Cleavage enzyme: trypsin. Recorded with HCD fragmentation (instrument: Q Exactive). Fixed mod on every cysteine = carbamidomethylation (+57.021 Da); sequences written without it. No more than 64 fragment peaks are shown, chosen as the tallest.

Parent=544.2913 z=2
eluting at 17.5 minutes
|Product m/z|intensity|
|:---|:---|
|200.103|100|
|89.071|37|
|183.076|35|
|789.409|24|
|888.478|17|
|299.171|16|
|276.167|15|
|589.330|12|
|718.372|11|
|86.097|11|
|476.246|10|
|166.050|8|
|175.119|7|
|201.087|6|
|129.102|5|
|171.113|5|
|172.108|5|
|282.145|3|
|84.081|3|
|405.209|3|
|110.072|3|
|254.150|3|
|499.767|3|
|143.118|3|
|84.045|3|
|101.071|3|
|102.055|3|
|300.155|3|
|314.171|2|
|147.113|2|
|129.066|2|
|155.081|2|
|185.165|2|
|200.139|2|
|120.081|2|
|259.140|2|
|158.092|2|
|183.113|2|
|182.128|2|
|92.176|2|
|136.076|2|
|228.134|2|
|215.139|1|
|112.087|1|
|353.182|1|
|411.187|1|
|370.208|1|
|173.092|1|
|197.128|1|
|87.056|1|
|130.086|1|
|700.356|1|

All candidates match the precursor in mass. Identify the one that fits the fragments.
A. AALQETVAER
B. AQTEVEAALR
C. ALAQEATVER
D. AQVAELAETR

Candidate D, AQVAELAETR. A count of matched b and y ions gives 1 for A, 3 for B, 1 for C and 11 for D.

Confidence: 0.99
Assignments: 84.05 immonium E-H2O | 86.10 immonium L/I | 101.07 immonium Q | 102.06 immonium E | 112.09 immonium R-NH3 | 143.12 int VA-CO | 158.09 y1-NH3 | 171.11 int VA | 172.11 a2 | 173.09 int AE-CO | 175.12 y1 | 183.08 b2-NH3 | 200.10 b2 | 200.14 int QV-CO | 201.09 int AE | 228.13 int QV | 259.14 y2-NH3 | 276.17 y2 | 282.15 b3-NH3 | 299.17 b3 | 300.16 int VAE | 314.17 int AEL | 353.18 b4-NH3 | 370.21 b4 | 405.21 y3 | 476.25 y4 | 499.77 y9-H2O++ | 589.33 y5 | 700.36 y6-H2O | 718.37 y6 | 789.41 y7 | 888.48 y8